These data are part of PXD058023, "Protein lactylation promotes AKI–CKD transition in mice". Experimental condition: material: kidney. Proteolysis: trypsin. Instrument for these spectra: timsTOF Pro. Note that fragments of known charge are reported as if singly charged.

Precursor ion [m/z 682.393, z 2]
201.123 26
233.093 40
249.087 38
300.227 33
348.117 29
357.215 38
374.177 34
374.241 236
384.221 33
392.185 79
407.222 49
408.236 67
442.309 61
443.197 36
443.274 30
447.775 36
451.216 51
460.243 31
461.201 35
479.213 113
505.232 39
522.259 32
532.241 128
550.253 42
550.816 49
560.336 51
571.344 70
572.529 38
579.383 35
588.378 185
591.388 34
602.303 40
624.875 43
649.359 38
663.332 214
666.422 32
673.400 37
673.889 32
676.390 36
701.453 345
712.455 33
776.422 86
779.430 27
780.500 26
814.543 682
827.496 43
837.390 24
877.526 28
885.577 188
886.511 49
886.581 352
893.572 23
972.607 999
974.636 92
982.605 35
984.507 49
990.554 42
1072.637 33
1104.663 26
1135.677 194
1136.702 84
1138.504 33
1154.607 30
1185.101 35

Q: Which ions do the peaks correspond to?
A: y3+ at 374.24, y4+ at 588.38, y5+ at 701.45, y6+ at 814.54, y7+ at 885.58, y8+ at 972.61, y9+ at 1135.68, y10++ at 624.88, b3+ at 392.19, b4+ at 479.21, b5+ at 550.25, b6+ at 663.33, b7+ at 776.42, b8+ at 990.55, y3-NH3+ at 357.22, y4-NH3+ at 571.34, b3-H2O+ at 374.18, b4-H2O+ at 461.20, b5-H2O+ at 532.24, a2+ at 201.12, a5+ at 522.26, parent-H2O++ at 673.40, parent-NH3++ at 673.89

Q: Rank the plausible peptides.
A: {"DLYSALIK[hydroxyisobutyryl]LNK": 0.90}